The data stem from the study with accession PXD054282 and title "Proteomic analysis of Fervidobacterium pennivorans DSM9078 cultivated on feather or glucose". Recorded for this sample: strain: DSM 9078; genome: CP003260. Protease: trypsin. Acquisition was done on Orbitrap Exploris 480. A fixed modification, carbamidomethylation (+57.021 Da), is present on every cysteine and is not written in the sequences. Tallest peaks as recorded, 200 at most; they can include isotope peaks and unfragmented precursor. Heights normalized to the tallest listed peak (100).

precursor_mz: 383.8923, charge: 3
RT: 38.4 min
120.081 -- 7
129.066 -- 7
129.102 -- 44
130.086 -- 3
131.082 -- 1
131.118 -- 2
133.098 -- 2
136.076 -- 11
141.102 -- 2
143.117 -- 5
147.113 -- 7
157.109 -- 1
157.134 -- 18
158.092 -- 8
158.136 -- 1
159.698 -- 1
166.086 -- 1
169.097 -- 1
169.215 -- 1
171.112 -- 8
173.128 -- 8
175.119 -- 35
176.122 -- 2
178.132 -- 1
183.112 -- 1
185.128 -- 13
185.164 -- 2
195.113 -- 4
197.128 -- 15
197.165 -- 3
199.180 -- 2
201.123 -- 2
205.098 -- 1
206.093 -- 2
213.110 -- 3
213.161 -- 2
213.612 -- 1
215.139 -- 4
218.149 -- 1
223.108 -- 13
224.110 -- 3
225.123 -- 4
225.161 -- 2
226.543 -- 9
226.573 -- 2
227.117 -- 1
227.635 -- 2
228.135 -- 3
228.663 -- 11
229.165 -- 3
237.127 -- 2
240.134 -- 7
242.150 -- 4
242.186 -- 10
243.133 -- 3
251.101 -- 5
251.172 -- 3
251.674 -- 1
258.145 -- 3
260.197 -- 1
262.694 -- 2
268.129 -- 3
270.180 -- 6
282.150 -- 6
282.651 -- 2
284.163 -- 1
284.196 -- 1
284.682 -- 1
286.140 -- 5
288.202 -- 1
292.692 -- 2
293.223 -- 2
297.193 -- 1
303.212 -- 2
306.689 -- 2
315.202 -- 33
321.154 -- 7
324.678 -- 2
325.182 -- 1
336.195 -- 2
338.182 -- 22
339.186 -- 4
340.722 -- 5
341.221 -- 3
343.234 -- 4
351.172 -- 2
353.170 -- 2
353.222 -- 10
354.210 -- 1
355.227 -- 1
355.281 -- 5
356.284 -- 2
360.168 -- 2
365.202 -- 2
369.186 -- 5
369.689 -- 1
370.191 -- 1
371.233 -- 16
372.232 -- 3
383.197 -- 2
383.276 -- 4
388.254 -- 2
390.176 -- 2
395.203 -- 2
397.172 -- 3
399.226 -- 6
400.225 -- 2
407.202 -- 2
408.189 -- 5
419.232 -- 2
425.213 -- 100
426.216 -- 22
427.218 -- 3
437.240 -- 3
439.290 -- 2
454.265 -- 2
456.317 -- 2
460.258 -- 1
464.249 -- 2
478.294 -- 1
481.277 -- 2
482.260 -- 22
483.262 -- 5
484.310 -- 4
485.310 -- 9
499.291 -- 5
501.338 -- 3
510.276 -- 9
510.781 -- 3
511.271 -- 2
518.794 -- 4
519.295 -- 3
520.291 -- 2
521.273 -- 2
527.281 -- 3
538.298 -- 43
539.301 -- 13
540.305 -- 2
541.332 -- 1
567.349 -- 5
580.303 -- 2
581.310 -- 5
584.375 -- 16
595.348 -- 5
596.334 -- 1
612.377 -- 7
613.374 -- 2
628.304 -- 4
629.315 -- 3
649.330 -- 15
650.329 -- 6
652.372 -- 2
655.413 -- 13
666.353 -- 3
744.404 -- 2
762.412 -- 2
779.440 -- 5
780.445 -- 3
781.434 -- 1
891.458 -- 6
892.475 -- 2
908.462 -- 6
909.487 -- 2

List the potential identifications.
LKELQISYR (confident)

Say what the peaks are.
mz,ion
136.076,immonium Y
157.109,y1-18
158.092,y1-17
173.128,int(IS-28)
175.119,y1
176.122,y1+i
183.112,int(IS-18)
201.123,int(IS)
213.110,y3(2+)
213.612,y3(2+)+i
215.139,int(EL-28)
223.108,int(SY-28)
224.110,int(SY-28)+i
225.123,int(EL-18)
225.161,b2-17
240.134,int(KE-18)
242.150,int(LQ)
242.186,b2
243.133,int(EL)
251.101,int(SY)
258.145,int(KE)
306.689,b5(2+)
321.154,y2-17
324.678,y5-18(2+)
325.182,y5-18(2+)+i
338.182,y2
339.186,y2+i
343.234,a3
353.222,b3-18
371.233,b3
407.202,y3-18
408.189,y3-17
425.213,y3
426.216,y3+i
427.218,y3+2i
456.317,a4
484.310,b4
499.291,int(KELQ)
510.276,y8-17(2+)
510.781,y8-17(2+)+i
518.794,y8(2+)
519.295,y8(2+)+i
520.291,y4-18
521.273,y4-17
538.298,y4
539.301,y4+i
540.305,y4+2i
595.348,b5-17
612.377,b5
649.330,y5-17
650.329,y5-17+i
666.353,y5
762.412,y6-17
779.440,y6
780.445,y6+i
891.458,y7-17
Looks chimeric with: IAVGIPAK (2+), giving y1 147.113, b2 185.128, y2 218.149, b3 284.196, y3 315.202, y5 485.310, y6 584.375, y7 655.413